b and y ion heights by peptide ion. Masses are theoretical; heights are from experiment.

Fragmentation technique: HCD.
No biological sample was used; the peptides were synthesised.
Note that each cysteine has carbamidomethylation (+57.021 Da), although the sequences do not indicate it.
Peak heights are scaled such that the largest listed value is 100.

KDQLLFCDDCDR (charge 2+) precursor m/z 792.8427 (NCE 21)
{175.119, 22} (y1)
{450.177, 32} (y3)
{485.272, 32} (b4)
{565.203, 27} (y4)
{598.356, 33} (b5)
{745.424, 28} (b6)
{840.261, 59} (y6)
{987.329, 100} (y7)
{1020.482, 22} (b8)
{1100.414, 37} (y8)
{1135.509, 26} (b9)
{1341.556, 24} (y10)
{1456.583, 28} (y11)

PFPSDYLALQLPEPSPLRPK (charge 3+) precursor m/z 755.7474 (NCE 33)
{147.113, 4} (y1)
{244.166, 5} (y2)
{245.128, 25} (b2)
{305.705, 4} (y5^2)
{397.748, 21} (y7^2)
{400.267, 2} (y3)
{510.795, 15} (y9^2)
{544.240, 5} (b5)
{567.338, 3} (y10^2)
{610.404, 14} (y5)
{697.436, 5} (y6)
{707.304, 9} (b6)
{794.488, 66} (y7)
{820.388, 11} (b7)
{861.501, 2} (y15^2)
{891.425, 26} (b8)
{919.015, 2} (y16^2)
{923.531, 7} (y8)
{962.531, 3} (y17^2)
{1004.509, 9} (b9)
{1011.057, 23} (y18^2)
{1011.538, 24} (b18^2)
{1020.584, 100} (y9)
{1084.591, 2} (y19^2)
{1132.567, 10} (b10)
{1133.668, 18} (y10)
{1245.651, 4} (b11)
{1261.726, 8} (y11)
{1374.810, 5} (y12)
{1445.848, 5} (y13)

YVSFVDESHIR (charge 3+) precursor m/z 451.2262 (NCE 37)
{175.119, 38} (y1)
{213.135, 6} (y3^2)
{256.651, 4} (y4^2)
{263.139, 13} (b2)
{288.203, 17} (y2)
{321.172, 2} (y5^2)
{350.171, 2} (b3)
{378.685, 8} (y6^2)
{425.262, 16} (y3)
{428.220, 8} (y7^2)
{501.754, 1} (y8^2)
{512.294, 48} (y4)
{545.270, 1} (y9^2)
{641.337, 62} (y5)
{756.363, 100} (y6)
{855.432, 60} (y7)
{1002.500, 4} (y8)
{1089.532, 4} (y9)

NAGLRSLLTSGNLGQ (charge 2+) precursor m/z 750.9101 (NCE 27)
{147.076, 78} (y1)
{186.087, 21} (b2)
{204.098, 100} (y2)
{243.109, 10} (b3)
{317.182, 39} (y3)
{356.193, 4} (b4)
{413.251, 1} (b8^2)
{431.225, 6} (y4)
{463.775, 4} (b9^2)
{488.246, 12} (y5)
{507.291, 3} (b10^2)
{512.294, 12} (b5)
{535.801, 8} (b11^2)
{575.278, 22} (y6)
{592.823, 47} (b12^2)
{599.326, 7} (b6)
{629.859, 1} (y12^2)
{649.365, 83} (b13^2)
{676.326, 29} (y7)
{677.875, 11} (b14^2)
{693.889, 1} (y14^2)
{712.410, 32} (b7)
{789.410, 8} (y8)
{825.494, 82} (b8)
{902.494, 1} (y9)
{926.542, 49} (b9)
{989.526, 1} (y10)
{1013.574, 23} (b10)
{1070.595, 20} (b11)
{1145.627, 6} (y11)
{1184.638, 67} (b12)
{1258.711, 2} (y12)
{1297.722, 60} (b13)
{1315.733, 7} (y13)
{1354.744, 42} (b14)

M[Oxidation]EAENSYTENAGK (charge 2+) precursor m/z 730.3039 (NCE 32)
{147.113, 8} (y1)
{204.134, 35} (y2)
{275.171, 32} (y3)
{277.085, 100} (b2)
{348.122, 88} (b3)
{389.214, 44} (y4)
{477.165, 21} (b4)
{518.257, 28} (y5)
{591.208, 6} (b5)
{619.305, 64} (y6)
{678.240, 6} (b6)
{782.368, 42} (y7)
{841.303, 1} (b7)
{869.400, 58} (y8)
{983.443, 72} (y9)
{1071.394, 1} (b9)
{1112.485, 61} (y10)
{1183.523, 72} (y11)
{1256.474, 1} (b11)
{1312.565, 10} (y12)

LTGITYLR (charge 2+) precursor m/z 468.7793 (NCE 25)
{175.119, 3} (y1)
{215.139, 33} (b2)
{272.160, 6} (b3)
{276.661, 1} (y4^2)
{288.203, 2} (y2)
{333.203, 1} (y5^2)
{385.245, 3} (b4)
{412.237, 5} (y7^2)
{451.266, 8} (y3)
{486.292, 1} (b5)
{552.314, 44} (y4)
{649.356, 1} (b6)
{665.398, 7} (y5)
{722.420, 100} (y6)
{823.467, 31} (y7)

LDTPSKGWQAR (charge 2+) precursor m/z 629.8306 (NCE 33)
{175.119, 16} (y1)
{229.118, 39} (b2)
{246.156, 3} (y2)
{330.166, 9} (b3)
{373.209, 12} (y6^2)
{374.215, 6} (y3)
{416.725, 9} (y7^2)
{465.251, 100} (y8^2)
{514.251, 1} (b5)
{515.775, 85} (y9^2)
{560.294, 9} (y4)
{573.289, 16} (y10^2)
{617.315, 56} (y5)
{745.410, 19} (y6)
{832.442, 28} (y7)
{929.495, 67} (y8)
{1013.505, 1} (b9)
{1030.543, 7} (y9)
{1084.542, 2} (b10)
{1145.570, 4} (y10)

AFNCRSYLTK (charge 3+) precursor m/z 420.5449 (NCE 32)
{147.113, 61} (y1)
{181.126, 1} (y3^2)
{219.113, 15} (b2)
{248.160, 67} (y2)
{361.245, 12} (y3)
{368.663, 1} (b6^2)
{384.224, 1} (y6^2)
{464.239, 17} (y7^2)
{521.261, 100} (y8^2)
{524.308, 3} (y4)
{594.795, 47} (y9^2)
{611.340, 5} (y5)
{736.320, 1} (b6)
{899.383, 1} (b7)
{927.472, 5} (y7)
{1041.515, 2} (y8)

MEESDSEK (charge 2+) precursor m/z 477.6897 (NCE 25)
{147.113, 10} (y1)
{261.090, 51} (b2)
{565.246, 28} (y5)
{694.289, 100} (y6)
{823.332, 91} (y7)

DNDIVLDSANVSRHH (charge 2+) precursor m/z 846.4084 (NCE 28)
{156.077, 75} (y1)
{230.077, 12} (b2)
{293.136, 12} (y2)
{345.104, 100} (b3)
{449.237, 7} (y3)
{454.228, 5} (y8^2)
{458.188, 67} (b4)
{511.742, 3} (y9^2)
{536.269, 21} (y4)
{557.257, 36} (b5)
{568.284, 17} (y10^2)
{617.818, 24} (y11^2)
{635.337, 9} (y5)
{670.341, 7} (b6)
{674.360, 27} (y12^2)
{731.873, 10} (y13^2)
{749.380, 15} (y6)
{768.874, 15} (b14^2)
{785.368, 6} (b7)
{788.895, 30} (y14^2)
{820.417, 14} (y7)
{872.400, 2} (b8)
{907.449, 49} (y8)
{943.437, 1} (b9)
{1022.476, 53} (y9)
{1135.560, 61} (y10)
{1156.548, 4} (b11)
{1234.629, 43} (y11)
{1347.713, 2} (y12)
{1399.681, 10} (b13)
{1462.740, 1} (y13)
{1536.740, 27} (b14)

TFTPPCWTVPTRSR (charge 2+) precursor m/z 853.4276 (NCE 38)
{175.119, 43} (y1)
{249.123, 44} (b2)
{350.171, 13} (b3)
{616.353, 13} (y5)
{630.319, 33} (y10^2)
{678.846, 100} (y11^2)
{715.421, 4} (y6)
{729.370, 19} (y12^2)
{802.904, 4} (y13^2)
{816.469, 5} (y7)
{1162.579, 5} (y9)
{1259.631, 10} (y10)
{1356.684, 5} (y11)

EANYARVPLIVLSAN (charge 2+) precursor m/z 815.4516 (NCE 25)
{133.061, 5} (y1)
{201.087, 1} (b2)
{204.098, 5} (y2)
{291.130, 11} (y3)
{315.130, 2} (b3)
{404.214, 13} (y4)
{451.230, 1} (b8^2)
{478.193, 1} (b4)
{503.282, 8} (y5)
{507.772, 9} (b9^2)
{549.230, 1} (b5)
{564.314, 64} (b10^2)
{613.848, 100} (b11^2)
{616.366, 2} (y6)
{670.390, 26} (b12^2)
{713.906, 18} (b13^2)
{749.425, 3} (b14^2)
{804.400, 20} (b7)
{826.503, 4} (y8)
{901.453, 1} (b8)
{1014.537, 15} (b9)
{1081.673, 1} (y10)
{1127.621, 48} (b10)
{1152.710, 1} (y11)
{1226.689, 43} (b11)
{1339.773, 14} (b12)
{1426.805, 2} (b13)

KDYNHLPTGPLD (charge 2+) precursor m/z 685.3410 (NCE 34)
{134.045, 6} (y1)
{244.129, 10} (b2)
{247.129, 18} (y2)
{344.182, 77} (y3)
{386.193, 25} (b6^2)
{401.203, 48} (y4)
{407.193, 5} (b3)
{434.719, 8} (b7^2)
{482.248, 2} (y9^2)
{485.243, 4} (b8^2)
{502.251, 9} (y5)
{513.754, 38} (b9^2)
{521.235, 6} (b4)
{562.280, 43} (b10^2)
{599.304, 100} (y6)
{618.822, 14} (b11^2)
{658.294, 39} (b5)
{712.388, 15} (y7)
{771.378, 99} (b6)
{849.446, 3} (y8)
{868.431, 6} (b7)
{963.489, 1} (y9)
{969.479, 9} (b8)
{1026.500, 28} (b9)
{1126.553, 2} (y10)
{1241.580, 2} (y11)